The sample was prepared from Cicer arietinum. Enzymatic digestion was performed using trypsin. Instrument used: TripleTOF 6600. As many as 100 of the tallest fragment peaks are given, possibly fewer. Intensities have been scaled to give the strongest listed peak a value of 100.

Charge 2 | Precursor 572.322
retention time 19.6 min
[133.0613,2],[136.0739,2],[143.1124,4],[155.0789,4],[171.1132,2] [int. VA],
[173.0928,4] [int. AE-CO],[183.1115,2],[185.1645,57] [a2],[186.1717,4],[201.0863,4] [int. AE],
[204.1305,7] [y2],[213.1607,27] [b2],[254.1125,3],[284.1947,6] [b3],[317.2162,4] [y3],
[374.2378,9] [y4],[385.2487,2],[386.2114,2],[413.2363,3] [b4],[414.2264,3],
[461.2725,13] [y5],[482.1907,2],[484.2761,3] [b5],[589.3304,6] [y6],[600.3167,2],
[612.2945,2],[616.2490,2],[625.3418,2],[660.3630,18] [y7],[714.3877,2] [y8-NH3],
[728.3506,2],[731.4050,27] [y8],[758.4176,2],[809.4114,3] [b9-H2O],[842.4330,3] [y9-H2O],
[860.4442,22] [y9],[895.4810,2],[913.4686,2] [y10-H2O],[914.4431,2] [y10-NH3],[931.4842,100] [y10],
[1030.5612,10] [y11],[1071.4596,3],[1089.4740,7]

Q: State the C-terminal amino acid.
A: Lysine, symbol K.

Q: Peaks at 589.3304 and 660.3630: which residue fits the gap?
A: The match is alanine (A): gap 71.0326, residue mass 71.0371.

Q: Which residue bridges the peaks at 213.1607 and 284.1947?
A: gap=71.0340; residue=alanine (A); residue mass=71.0371

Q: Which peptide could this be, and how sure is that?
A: IVAEAAQSGLGK 0.99

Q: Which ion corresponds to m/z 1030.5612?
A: At m/z 1030.5612 the ion is y11, which denotes the last 11 residues (VAEAAQSGLGK), charge 1+.

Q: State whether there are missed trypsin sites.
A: No site was missed.